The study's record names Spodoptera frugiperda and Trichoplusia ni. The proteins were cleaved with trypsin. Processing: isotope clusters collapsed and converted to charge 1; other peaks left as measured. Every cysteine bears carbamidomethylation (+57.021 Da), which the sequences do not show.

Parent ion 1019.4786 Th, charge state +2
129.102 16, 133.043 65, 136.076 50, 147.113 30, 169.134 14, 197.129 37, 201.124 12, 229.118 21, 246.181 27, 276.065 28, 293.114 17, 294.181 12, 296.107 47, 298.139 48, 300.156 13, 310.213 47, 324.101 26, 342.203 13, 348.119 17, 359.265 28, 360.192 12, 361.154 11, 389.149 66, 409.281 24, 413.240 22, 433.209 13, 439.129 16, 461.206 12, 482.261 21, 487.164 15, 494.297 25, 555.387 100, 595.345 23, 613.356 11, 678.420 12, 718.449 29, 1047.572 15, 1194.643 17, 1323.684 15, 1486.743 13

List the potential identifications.
LDCYYEFDDVYPVIVK
Estimated confidence: confident
Runners-up: -

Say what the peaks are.
129.10	y1-H2O+
133.04	Imm-C(cam)
136.08	Imm-Y
147.11	y1+
169.13	internal-PV-CO
197.13	internal-PV
201.12	a2+
229.12	b2+
246.18	y2+
276.07	internal-DC
293.11	internal-YE
296.11	internal-CY-CO
310.21	internal-PVI
324.10	internal-CY
359.27	y3+
360.19	internal-VYP
361.15	a3+
389.15	b3+
409.28	internal-PVIV
439.13	internal-DCY
487.16	internal-CYY
555.39	y5+
718.45	y6+
1047.57	y9+
1194.64	y10+
1323.68	y11+
1486.74	y12+

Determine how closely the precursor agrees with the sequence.
theoretical_mz=1019.4793; error=-0.7 ppm.

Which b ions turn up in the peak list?
b2 and b3.